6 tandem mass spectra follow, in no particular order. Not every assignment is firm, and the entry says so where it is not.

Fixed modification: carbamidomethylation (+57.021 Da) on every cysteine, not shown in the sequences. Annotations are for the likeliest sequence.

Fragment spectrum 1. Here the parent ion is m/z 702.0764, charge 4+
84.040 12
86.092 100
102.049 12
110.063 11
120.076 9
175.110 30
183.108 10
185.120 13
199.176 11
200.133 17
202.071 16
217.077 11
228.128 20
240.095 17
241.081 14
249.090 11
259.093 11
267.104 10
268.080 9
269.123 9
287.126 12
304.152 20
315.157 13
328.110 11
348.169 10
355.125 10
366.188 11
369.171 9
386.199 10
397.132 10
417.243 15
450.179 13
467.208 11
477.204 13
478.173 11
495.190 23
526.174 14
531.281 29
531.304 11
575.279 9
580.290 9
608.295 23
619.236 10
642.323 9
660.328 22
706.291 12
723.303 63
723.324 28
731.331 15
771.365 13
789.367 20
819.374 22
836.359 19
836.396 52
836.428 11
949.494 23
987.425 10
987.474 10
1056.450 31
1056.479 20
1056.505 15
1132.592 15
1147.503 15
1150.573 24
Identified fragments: int SNIA (386.20), y3 (417.24), b4-17 (478.17), b4 (495.19), y4 (531.28), y5-18 (642.32), y5 (660.33), b6 (723.30), y6-18 (771.37), y6 (789.37), b7-17 (819.37), b7 (836.40), y8-98 (987.43)
Peptide: NNEHLDILSNIAIICS(ph)EEENIER
Certainty: medium
Could also be: NNEHLDILS(ph)NIAIICSEEENIER [very low]
The site of the modification is ambiguous.
Taxon: Bacillus subtilis

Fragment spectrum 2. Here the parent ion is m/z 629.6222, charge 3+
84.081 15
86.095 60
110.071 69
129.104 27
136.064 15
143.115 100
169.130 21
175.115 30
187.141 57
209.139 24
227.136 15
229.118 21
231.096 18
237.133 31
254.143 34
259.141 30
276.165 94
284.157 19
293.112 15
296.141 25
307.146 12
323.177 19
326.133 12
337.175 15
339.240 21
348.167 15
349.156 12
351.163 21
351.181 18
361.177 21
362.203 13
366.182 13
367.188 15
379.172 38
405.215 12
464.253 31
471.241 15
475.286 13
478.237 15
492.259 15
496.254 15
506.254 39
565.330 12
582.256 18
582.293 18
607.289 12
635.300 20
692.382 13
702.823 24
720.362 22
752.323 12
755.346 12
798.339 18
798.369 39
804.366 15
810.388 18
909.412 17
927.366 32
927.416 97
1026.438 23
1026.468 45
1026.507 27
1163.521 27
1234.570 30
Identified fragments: imm L/I (86.10), imm H (110.07), a2 (143.12), int HV-28 (209.14), int VE (229.12), int ET (231.10), int HV (237.13), y2-17 (259.14), y2 (276.17), int EY (293.11), y3 (405.22), b10-98(2+) (496.25), y4 (506.25), y5 (635.30), y12-98(2+) (702.82), y6 (798.37), y7-18 (909.41), y7 (927.42), y8 (1026.47), y9 (1163.52), y10 (1234.57)
Peptide: GITIS(ph)TAHVEYETETR
Certainty: fairly high
Could also be: GIT(ph)ISTAHVEYETETR [very low]
The site of the modification is ambiguous.
Backbone bonds with an ion: 9 of 15
Taxon: Bacillus subtilis

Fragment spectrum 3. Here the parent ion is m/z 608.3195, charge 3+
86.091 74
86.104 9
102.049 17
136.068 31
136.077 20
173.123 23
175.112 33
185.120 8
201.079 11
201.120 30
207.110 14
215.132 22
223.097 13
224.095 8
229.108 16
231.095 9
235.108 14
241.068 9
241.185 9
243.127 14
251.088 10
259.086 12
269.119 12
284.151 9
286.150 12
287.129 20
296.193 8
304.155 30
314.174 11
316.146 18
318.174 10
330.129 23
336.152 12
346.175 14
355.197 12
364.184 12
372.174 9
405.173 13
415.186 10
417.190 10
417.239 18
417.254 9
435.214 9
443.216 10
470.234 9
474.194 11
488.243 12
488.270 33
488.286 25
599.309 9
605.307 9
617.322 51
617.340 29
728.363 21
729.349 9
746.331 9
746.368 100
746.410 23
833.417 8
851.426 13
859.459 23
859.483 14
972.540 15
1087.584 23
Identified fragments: imm Y (136.08), b2 (201.12), y2-18 (286.15), y2-17 (287.13), y2 (304.16), int EEA (330.13), b3-18 (346.18), b3 (364.18), int LEE (372.17), y3 (417.24), int LEEA (443.22), y4 (488.29), y5-18 (599.31), y5 (617.32), y6-18 (728.36), y6-17 (729.35), y6 (746.37), b8-18 (833.42), b8 (851.43), y7 (859.46), y8 (972.54), y9 (1087.58)
Peptide: LSYATSLDLLEEAIER
Certainty: high
Backbone bonds with an ion: 10 of 15
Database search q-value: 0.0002
Taxon: Bacillus subtilis

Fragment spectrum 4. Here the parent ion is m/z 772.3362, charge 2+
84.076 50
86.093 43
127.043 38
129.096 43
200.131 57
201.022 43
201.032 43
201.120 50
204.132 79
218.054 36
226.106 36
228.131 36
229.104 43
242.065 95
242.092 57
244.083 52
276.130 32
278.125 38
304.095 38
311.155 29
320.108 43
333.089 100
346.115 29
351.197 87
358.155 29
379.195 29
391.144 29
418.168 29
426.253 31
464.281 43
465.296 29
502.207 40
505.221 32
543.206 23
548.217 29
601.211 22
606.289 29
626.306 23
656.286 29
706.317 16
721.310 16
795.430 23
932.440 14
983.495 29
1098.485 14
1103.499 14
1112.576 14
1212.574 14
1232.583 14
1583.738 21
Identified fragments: imm L/I (86.09), y2 (204.13), b2 (218.05), b3 (333.09), y3 (351.20), y4 (464.28), y11(2+) (606.29), y10 (1098.49)
Peptide: GCDLDGMMAEIFGK
Certainty: fairly high
Backbone bonds with an ion: 6 of 13
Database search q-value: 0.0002
Taxon: Bacillus subtilis

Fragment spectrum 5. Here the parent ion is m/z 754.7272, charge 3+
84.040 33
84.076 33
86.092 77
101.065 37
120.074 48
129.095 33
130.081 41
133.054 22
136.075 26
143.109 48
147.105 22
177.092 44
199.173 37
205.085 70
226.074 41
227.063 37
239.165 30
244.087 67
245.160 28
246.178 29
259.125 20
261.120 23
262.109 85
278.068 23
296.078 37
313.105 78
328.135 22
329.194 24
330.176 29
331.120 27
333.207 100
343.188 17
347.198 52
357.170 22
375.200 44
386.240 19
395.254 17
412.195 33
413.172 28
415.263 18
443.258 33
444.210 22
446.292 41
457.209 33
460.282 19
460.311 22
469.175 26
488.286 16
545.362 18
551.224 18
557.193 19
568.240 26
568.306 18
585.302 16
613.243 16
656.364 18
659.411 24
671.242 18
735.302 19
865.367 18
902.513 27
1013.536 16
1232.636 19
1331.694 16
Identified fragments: y2 (246.18), y3 (333.21), b4 (375.20), y4 (446.29), b5 (488.29), y5 (545.36), y6 (659.41), b10-17 (1013.54), b12 (1232.64), y12 (1331.69)
Peptide: GFGILIDQSVSDQNENVISVK
Certainty: fairly high
Backbone bonds with an ion: 9 of 20
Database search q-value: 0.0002
Taxon: Bacillus subtilis

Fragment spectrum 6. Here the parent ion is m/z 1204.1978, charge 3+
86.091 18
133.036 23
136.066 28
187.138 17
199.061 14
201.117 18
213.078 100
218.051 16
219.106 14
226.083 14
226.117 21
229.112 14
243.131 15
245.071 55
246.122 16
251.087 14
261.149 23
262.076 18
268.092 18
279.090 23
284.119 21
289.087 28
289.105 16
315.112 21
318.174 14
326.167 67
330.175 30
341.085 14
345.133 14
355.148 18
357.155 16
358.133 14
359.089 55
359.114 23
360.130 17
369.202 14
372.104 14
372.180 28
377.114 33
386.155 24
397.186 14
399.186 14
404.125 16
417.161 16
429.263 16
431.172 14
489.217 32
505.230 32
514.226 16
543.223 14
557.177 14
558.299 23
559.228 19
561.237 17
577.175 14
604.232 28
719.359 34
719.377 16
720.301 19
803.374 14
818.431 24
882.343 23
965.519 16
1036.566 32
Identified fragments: b3 (377.11), y4 (505.23), b5-18 (543.22), b5 (561.24), y6 (719.36), y7 (818.43)
Peptide: DTCIACGACGAAAPDIYDYDDEGIAFVTLDENK
Certainty: low

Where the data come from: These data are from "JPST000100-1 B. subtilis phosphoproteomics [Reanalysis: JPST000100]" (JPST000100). Sample species: Bacillus subtilis. The proteins underwent trypsin digestion. The mass spectrometer used for acquisition was TripleTOF 5600.